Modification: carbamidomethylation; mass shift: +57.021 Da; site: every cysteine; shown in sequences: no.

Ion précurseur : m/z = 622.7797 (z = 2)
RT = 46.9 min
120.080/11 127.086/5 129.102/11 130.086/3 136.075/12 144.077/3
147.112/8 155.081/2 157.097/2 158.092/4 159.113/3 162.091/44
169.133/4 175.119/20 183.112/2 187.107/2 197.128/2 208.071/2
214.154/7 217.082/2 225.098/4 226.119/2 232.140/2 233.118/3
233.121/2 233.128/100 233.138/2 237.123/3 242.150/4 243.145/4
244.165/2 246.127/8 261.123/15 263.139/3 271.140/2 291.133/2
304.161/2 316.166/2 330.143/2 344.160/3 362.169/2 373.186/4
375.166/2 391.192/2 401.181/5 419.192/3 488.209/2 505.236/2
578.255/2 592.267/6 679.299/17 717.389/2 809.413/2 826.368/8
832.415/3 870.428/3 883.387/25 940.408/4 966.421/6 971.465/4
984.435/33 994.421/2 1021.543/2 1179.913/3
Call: [Delta:H(2)C(2)]-AYTGFSSNSER 80%
Explained peaks: {"y1": 175.119, "y2": 304.161, "y3": 391.192, "y4": 505.236, "y5": 592.267, "y6": 679.299, "y7": 826.368, "y8": 883.387, "y9": 984.435, "b2": 261.123, "b3": 362.169, "b4": 419.192, "y1-NH3": 158.092, "y3-H2O": 373.186, "y4-NH3": 488.209, "y9-H2O": 966.421, "b3-H2O": 344.160, "b4-H2O": 401.181, "a2": 233.128, "int. SE": 217.082, "Imm-F": 120.080, "Imm-Y": 136.075}

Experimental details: The sample is from Homo sapiens. Sample conditions: strain: OCI-AML5; material: cells. Proteolytic enzyme: trypsin. Spectra were acquired by HCD fragmentation; the instrument was Q Exactive HF.